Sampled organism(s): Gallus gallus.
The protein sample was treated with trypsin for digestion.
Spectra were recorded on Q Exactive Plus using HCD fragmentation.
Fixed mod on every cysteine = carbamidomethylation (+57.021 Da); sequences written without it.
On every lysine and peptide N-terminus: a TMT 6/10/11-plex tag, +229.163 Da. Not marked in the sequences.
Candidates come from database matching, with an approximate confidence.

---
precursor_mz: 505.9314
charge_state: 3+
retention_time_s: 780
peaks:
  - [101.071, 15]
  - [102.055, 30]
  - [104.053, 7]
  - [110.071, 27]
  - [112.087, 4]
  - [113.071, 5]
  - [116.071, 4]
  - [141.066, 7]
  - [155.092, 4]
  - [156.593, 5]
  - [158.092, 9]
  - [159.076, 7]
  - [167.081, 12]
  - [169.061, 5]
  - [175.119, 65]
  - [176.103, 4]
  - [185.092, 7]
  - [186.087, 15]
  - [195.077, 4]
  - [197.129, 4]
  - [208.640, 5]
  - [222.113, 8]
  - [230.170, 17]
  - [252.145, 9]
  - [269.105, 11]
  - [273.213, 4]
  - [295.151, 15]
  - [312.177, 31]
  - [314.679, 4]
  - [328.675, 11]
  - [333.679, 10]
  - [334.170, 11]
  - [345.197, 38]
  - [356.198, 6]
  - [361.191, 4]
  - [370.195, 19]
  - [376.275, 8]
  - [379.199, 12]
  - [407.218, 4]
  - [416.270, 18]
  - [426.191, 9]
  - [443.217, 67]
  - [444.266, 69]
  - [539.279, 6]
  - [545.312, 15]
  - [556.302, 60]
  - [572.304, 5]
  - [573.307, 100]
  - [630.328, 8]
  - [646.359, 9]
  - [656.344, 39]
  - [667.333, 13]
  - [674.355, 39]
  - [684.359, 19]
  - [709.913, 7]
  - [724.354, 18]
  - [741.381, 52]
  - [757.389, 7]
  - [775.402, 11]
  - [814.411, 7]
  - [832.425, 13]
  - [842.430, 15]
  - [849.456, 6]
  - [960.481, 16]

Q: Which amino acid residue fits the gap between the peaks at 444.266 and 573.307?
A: The gap equals 129.041 and corresponds to glutamate (E), which has a residue mass of 129.043.

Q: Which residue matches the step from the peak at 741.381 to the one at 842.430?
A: Gap 101.049: threonine (T), residue mass 101.048.

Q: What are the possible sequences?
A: DVETTGQIMHR
Confidence in the match: confident

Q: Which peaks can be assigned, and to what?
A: 101.071 -> imm. Q | 102.055 -> imm. E | 104.053 -> imm. M | 110.071 -> imm. H | 112.087 -> imm. R-NH3 | 141.066 -> internal TG-H2O | 156.593 -> y2++ | 158.092 -> y1-NH3 | 159.076 -> internal TG | 175.119 -> y1 | 186.087 -> internal GQ | 222.113 -> y3++ | 230.170 -> cleaved tag | 269.105 -> internal MH | 295.151 -> y2-NH3 | 312.177 -> y2 | 334.170 -> y5-NH3++ | 345.197 -> b1 | 416.270 -> a2 | 426.191 -> y3-NH3 | 443.217 -> y3 | 444.266 -> b2 | 539.279 -> y4-NH3 | 545.312 -> a3 | 556.302 -> y4 | 573.307 -> b3 | 646.359 -> a4 | 656.344 -> b4-H2O | 667.333 -> y5-NH3 | 674.355 -> b4 | 684.359 -> y5 | 724.354 -> y6-NH3 | 741.381 -> y6 | 757.389 -> b5-H2O | 775.402 -> b5 | 814.411 -> b6-H2O | 832.425 -> b6 | 842.430 -> y7 | 960.481 -> b7

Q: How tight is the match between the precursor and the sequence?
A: We calculate m/z 505.9311, so the error is +0.6 ppm.

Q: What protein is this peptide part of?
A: Nipped-B protein (NIPBL, F1NJ66), residues 1682 to 1692 (other genes whose proteins hold it: 1).

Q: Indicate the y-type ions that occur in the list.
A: y1, y2, y3, y4, y5, y6 and y7.

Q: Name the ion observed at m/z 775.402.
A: That's b5 at m/z 775.402, in other words the first 5 residues (DVETT), charge 1+.